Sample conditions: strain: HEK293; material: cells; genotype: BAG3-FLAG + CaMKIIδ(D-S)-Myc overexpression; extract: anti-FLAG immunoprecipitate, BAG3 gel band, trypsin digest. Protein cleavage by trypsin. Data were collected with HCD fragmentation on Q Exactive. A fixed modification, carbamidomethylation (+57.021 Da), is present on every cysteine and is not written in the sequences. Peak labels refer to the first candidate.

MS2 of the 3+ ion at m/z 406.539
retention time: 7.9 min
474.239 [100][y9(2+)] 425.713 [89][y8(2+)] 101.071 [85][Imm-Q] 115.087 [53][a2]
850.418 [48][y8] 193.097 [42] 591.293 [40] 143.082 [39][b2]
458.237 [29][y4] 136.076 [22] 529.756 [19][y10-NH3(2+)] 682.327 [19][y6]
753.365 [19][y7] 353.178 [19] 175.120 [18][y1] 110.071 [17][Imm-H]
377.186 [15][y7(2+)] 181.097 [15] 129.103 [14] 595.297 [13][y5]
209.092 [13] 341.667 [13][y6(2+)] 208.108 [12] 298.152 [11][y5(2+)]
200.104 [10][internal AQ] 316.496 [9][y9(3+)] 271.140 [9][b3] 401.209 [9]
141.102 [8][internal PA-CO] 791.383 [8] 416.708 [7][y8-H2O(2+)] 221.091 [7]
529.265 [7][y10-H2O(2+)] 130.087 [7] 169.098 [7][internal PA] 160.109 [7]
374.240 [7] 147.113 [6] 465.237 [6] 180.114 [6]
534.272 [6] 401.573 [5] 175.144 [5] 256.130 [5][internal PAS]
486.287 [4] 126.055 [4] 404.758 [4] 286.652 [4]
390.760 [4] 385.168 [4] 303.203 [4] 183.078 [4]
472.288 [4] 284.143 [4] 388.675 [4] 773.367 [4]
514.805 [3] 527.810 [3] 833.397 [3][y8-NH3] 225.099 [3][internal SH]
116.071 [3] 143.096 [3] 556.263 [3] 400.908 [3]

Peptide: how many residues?
Its length is 12 residues.

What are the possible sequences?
{"AAQPPASHGPER": "very high, 99%"}